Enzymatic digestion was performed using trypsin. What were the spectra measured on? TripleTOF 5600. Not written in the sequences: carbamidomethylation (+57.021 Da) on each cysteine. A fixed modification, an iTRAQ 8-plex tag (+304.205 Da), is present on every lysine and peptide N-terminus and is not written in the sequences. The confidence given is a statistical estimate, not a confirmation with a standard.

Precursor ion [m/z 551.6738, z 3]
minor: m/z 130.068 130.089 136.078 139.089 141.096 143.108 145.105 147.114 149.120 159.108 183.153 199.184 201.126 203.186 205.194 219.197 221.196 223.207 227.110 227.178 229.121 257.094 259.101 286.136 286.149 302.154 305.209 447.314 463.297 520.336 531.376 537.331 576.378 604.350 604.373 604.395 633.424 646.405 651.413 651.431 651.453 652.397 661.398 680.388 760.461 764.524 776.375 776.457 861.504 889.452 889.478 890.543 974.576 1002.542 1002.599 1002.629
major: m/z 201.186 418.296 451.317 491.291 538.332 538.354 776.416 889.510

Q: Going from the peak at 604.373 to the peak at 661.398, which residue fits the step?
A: The spacing of 57.025 matches glycine (G), whose residue mass is 57.021.

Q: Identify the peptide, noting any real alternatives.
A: WLGDLILSK (prob. 0.99)

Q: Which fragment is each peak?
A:
y1	451.32
a1	463.30
b1	491.29
y2-H2O	520.34
y2	538.35
a2	576.38
b2	604.37
y3-H2O	633.42
y3	651.43
b3	661.40
y4	764.52
b4	776.42
b5	889.51
b6	1002.60

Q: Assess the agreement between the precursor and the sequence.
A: Against the calculated m/z of 551.6780, the error is -7.7 ppm.